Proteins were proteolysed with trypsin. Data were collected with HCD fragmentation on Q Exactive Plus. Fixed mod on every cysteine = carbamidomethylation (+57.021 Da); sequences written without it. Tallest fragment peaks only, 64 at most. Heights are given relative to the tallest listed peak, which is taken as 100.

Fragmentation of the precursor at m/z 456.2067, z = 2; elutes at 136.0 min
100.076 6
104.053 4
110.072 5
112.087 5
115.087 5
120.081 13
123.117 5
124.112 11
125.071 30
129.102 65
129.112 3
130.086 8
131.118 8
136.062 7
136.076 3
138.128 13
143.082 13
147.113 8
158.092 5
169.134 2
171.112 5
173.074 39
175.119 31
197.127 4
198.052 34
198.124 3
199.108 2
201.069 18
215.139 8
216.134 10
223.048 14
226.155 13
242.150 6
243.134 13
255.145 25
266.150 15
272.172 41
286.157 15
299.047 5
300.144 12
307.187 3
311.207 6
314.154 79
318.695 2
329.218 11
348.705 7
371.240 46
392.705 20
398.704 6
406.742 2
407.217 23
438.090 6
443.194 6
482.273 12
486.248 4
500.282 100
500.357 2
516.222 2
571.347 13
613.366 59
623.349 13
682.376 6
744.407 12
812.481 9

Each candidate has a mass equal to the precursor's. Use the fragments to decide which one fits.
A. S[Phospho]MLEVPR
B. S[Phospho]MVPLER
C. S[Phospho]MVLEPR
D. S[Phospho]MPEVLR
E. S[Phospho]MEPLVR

A, i.e. S[Phospho]MLEVPR. b and y ions that find a matching peak: 8 for A, 5 for B, 6 for C, 5 for D and 5 for E.

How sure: 99%
Fragment ions: imm M = 104.053, imm R-NH3 = 112.087, imm R = 129.112, y1-NH3 = 158.092, int(VP-CO) = 169.134, y1 = 175.119, int(VP) = 197.127, b2-H3PO4 = 201.069, int(LE-CO) = 215.139, int(LE) = 243.134, y2-NH3 = 255.145, y2 = 272.172, b2 = 299.047, y5(2+) = 307.187, b3-H3PO4 = 314.154, y3 = 371.240, prec-H3PO4(2+) = 407.217, b4-H3PO4 = 443.194, y4-H2O = 482.273, y4 = 500.282, y5 = 613.366, y6 = 744.407